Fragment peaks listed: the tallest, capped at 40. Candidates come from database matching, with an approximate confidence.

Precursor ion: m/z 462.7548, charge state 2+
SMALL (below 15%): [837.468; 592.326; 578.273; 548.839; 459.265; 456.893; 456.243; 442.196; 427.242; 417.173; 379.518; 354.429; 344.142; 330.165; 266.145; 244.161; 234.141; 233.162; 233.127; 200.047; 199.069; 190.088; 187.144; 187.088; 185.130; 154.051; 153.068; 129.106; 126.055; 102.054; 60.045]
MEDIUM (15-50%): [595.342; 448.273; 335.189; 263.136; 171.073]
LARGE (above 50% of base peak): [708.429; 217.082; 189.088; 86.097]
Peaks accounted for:
  234.141 y2 +SK
  335.189 y3 +T
  448.273 y4 +I
  595.342 y5 +F
  708.429 y6 +L
  837.468 y7 +E
  217.082 b2 +SE
  330.165 b3 +L
  199.069 b2-H2O
  60.045 a1
  189.088 a2
  86.097 L/I immonium
  102.054 E immonium
Top hit: SELFITSK (99%)
Modifications: none
Molecular formula: C42H69N9O14
Calculated mass: 923.4964 Da
Mass error: -1.5 ppm
Cleavages seen: 6 of 7
Neutral mass: 923.495 Da

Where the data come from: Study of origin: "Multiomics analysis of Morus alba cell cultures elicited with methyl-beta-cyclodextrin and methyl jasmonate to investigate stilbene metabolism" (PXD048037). This one is from Morus alba. Enzyme used for proteolysis: trypsin. MS/MS on 6550 iFunnel Q-TOF LC/MS, fragmentation by CID.